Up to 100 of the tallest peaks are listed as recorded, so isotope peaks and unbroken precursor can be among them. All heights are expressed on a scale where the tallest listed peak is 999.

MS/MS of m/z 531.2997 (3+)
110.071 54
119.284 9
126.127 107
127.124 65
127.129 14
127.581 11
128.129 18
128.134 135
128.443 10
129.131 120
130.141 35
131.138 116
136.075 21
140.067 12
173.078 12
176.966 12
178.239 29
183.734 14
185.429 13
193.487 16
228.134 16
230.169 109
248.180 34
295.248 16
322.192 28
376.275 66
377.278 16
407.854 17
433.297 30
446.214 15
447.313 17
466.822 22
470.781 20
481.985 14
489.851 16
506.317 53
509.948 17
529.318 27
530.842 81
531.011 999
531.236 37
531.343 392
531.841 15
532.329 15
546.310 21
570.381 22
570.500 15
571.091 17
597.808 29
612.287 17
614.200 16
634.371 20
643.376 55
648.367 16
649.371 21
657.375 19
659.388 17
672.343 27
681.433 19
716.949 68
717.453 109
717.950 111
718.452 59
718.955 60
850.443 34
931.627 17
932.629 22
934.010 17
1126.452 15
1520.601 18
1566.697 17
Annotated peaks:
110.071 → H immonium
126.127 → reporter ion
127.124 → reporter ion
127.129 → reporter ion
128.129 → reporter ion
128.134 → reporter ion
129.131 → reporter ion
130.141 → reporter ion
131.138 → reporter ion
136.075 → Y immonium
230.169 → tag ion
322.192 → b3^2+
376.275 → y1
377.278 → y1 M+1
433.297 → y2
506.317 → b2
643.376 → b3
649.371 → y4
850.443 → y6
Candidates, best first: {"(+229.16)-LYHVSNSEGK(+229.16)": 0.99}
Modifications: a TMT 6/10/11-plex tag on the N-terminus and a TMT 6/10/11-plex tag on K10 | Monoisotopic mass: 1590.8772 Da | Precursor error: +0.1 ppm | Share of listed intensity explained: 29% | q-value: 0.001 | Source protein: Villin-1 (VIL1, A0ABI7YPH3) | Location: 255-264 | Observed mass: 1590.877 Da | Order not fixed by the main ion series: L1-Y2, S5-N6, S7-E8

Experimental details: Species of origin: Felis catus. The proteins had been digested by trypsin. Which instrument? Orbitrap Fusion Lumos.